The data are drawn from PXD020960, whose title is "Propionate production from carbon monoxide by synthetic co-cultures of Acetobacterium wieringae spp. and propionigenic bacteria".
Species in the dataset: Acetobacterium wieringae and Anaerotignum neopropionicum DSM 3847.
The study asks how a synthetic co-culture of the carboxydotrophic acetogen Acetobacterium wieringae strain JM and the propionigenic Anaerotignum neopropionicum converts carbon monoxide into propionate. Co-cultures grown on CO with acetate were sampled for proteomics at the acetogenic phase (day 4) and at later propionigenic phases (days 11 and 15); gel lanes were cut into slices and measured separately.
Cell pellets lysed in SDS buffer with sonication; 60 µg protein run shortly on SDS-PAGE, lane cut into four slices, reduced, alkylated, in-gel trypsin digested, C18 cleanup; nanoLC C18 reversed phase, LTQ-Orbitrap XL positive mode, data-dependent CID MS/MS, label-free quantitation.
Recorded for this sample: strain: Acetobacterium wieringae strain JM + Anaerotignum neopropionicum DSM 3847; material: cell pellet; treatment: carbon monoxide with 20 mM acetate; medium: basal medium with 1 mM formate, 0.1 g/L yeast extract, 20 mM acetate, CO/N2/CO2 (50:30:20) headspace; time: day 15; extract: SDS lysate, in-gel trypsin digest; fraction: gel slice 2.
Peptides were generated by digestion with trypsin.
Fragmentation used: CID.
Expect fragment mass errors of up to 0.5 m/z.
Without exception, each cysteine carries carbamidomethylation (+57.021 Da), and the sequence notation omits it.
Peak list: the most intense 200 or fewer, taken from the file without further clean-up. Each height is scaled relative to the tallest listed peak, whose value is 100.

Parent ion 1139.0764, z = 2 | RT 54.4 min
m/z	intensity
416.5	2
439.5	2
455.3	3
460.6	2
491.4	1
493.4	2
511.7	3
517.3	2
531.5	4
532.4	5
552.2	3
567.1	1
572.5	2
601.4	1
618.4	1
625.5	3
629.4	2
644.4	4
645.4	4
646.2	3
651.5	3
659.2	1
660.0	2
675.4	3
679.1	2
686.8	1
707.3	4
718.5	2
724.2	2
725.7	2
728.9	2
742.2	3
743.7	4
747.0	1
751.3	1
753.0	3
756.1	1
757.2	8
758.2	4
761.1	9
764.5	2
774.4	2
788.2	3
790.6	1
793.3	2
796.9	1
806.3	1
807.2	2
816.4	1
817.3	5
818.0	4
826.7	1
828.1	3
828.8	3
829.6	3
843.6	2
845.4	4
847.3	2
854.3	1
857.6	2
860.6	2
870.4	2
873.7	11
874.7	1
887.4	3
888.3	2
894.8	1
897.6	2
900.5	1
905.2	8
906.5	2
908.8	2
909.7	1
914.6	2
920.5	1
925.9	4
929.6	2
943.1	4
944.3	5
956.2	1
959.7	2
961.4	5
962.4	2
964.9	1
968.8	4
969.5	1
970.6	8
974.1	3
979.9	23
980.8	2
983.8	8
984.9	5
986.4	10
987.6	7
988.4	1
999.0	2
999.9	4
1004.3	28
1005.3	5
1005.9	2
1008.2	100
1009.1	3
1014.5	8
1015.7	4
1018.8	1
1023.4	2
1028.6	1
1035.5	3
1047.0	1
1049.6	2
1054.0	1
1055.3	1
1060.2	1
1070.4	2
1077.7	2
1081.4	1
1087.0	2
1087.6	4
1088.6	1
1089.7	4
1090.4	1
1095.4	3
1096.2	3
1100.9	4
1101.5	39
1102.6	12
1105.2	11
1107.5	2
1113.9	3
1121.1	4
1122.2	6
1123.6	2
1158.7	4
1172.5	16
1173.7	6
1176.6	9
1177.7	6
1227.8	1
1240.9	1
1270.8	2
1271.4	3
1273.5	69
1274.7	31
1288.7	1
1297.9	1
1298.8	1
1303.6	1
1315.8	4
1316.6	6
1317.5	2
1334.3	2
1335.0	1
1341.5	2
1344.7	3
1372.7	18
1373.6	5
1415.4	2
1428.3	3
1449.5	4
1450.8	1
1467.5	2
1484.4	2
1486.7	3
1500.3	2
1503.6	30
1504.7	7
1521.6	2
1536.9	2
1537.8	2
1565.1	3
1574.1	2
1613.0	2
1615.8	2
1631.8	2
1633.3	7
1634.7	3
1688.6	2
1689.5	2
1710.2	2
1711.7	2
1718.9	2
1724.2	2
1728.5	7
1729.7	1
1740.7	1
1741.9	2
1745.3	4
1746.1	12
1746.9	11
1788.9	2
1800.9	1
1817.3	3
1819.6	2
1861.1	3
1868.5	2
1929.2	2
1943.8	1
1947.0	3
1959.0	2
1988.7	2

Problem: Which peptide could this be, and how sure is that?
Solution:
1. VYGPDGGQMVTASADALIAEIAK, probability 0.99

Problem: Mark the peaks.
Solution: y6 644.4; y10 1014.5; y11 1101.5; y12 1172.5; y13 1273.5; y14 1372.7; y15 1503.6; y18 1746.1; y18(2+) 873.7; y20(2+) 979.9; y21(2+) 1008.2; b9 905.2; b10 1004.3; b11 1105.2; b12 1176.6; b15 1449.5; y15-17 1486.7; y20-18(2+) 970.6; b10-18 986.4; b14-18 1316.6; b8-17 or y7 757.2; b10-18 isotope 987.6; b10 isotope 1005.3; y10 isotope 1015.7; y11 isotope 1102.6; y12 isotope 1173.7; b12 isotope 1177.7; y13 isotope 1274.7; y14 isotope 1373.6; y15 isotope 1504.7; y18 isotope 1746.9

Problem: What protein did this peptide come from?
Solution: Phosphoglucomutase (LNN31_01180, A0ABY6HFD0, Acetobacterium wieringae), residues 156 to 178; the same sequence is also encoded elsewhere (other genes: 2).

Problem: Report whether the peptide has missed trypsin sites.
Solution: Zero missed sites.